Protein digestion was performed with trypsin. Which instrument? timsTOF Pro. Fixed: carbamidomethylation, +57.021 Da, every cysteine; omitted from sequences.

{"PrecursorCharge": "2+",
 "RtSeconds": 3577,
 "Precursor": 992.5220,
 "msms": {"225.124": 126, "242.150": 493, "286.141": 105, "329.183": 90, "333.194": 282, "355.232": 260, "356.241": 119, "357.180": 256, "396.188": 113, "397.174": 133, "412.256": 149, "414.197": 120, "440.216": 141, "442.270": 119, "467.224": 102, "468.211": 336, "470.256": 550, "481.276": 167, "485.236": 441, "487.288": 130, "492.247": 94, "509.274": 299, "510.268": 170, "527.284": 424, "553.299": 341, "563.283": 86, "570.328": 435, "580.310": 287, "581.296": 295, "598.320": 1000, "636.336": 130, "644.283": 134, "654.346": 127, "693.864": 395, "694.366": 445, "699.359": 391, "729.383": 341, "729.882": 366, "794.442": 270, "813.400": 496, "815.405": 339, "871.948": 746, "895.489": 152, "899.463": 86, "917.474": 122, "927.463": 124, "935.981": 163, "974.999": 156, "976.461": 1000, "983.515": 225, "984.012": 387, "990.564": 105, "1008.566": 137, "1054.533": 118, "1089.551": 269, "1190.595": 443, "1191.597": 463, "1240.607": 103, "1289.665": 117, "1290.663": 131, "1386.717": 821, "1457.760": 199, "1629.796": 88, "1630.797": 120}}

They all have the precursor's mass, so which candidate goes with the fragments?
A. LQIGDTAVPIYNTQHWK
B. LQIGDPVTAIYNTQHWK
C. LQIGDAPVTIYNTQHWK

C: LQIGDAPVTIYNTQHWK. Match counts for b and y ions: 20 for A, 20 for B and 24 for C.

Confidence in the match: 0.99
Interpreted peaks:
y2 333.194
y3 470.256
y5 699.359
y6 813.400
y7 976.461
y8 1089.551
y9 1190.595
y10 1289.665
y11^2+ 693.864
y12 1457.760
y12^2+ 729.383
y14 1629.796
y14^2+ 815.405
y15^2+ 871.948
y16^2+ 935.981
b2 242.150
b3 355.232
b4 412.256
b5 527.284
b6 598.320
b8 794.442
b9 895.489
b10 1008.566
b13 1386.717
y10-H2O^2+ 636.336
y16-NH3^2+ 927.463
b2-NH3 225.124
b5-H2O 509.274
b6-H2O 580.310
b6-NH3 581.296
b10-H2O 990.564
a6 570.328
p-H2O^2+ 983.515
p-NH3^2+ 984.012
internal IGD 286.141
internal IGDA 357.180
internal QIGD 414.197
internal TIYN 492.247
y11^2+ isotope 694.366
y12^2+ isotope 729.882
y9 isotope 1191.597
y10 isotope 1290.663
y14 isotope 1630.797